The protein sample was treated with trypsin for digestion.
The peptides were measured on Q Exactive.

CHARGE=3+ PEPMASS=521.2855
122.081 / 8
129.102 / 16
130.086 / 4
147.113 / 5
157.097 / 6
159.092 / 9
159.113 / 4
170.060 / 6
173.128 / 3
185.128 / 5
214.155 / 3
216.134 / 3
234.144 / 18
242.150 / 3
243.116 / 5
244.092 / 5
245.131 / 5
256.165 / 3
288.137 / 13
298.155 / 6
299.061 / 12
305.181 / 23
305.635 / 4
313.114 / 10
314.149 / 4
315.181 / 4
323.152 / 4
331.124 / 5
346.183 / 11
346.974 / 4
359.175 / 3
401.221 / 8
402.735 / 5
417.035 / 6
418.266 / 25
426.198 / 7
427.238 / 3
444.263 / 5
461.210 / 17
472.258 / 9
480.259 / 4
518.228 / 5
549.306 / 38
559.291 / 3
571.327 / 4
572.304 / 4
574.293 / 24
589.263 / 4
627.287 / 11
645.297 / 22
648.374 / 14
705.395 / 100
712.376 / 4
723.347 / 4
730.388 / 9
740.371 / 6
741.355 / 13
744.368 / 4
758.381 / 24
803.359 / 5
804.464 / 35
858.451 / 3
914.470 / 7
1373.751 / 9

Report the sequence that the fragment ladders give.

Precursor: m/z 521.2855; charge: 3+; neutral mass: 1560.835 Da.

For the y series, read from the C-terminus and start from water plus a proton (19.018):
y1 147.113: +128.095 = K
y2 234.144: +87.031 = S
y3 305.181: +71.037 = A
y4 418.266: +113.085 = L/I
y5 549.306: +131.040 = M
y6 648.374: +99.068 = V
y7 705.395: +57.021 = G
y8 804.464: +99.069 = V
What is left from the last y ion to MH+: 757.38 = a gap (residues unknown)

b series, read from the N-terminus, starting from a proton (1.007):
b2 315.181: +314.174 = a gap that could be K + W
b? 645.297: +330.116 = a gap (residues unknown)
b? 758.381: +113.084 = L/I
b? 914.470: +156.089 = a gap that could be R, or G + V

So far the sequence reads (314.174 Da)(330.116 Da)LVGVMLASK, with masses in place of the unread parts. L stands for leucine or isoleucine, which have the same mass.

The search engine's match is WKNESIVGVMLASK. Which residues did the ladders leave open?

WK accounts for the 314.174 gap (calc. 314.174).
NES accounts for the 330.116 gap (calc. 330.118).
Peptide mass: 1560.833 Da (calculated).

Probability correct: 0.99
Annotation: y1-18 = 129.102, y1-17 = 130.086, y1 = 147.113, internal VG = 157.097, Imm-W = 159.092, internal LA = 185.128, y2-18 = 216.134, y2 = 234.144, internal NE = 244.092, internal ML = 245.131, internal VGV = 256.165, internal GVM = 288.137, b2-17 = 298.155, y3 = 305.181, internal NES-18 = 313.114, b5-18^2 = 314.149, b2 = 315.181, b5^2 = 323.152, internal NES = 331.124, internal GVML = 401.221, y8^2 = 402.735, y4 = 418.266, y5 = 549.306, b5-18 = 627.287, b5 = 645.297, y6 = 648.374, y7 = 705.395, a6 = 730.388, b6-18 = 740.371, b6-17 = 741.355, b6 = 758.381, y8 = 804.464, b8 = 914.470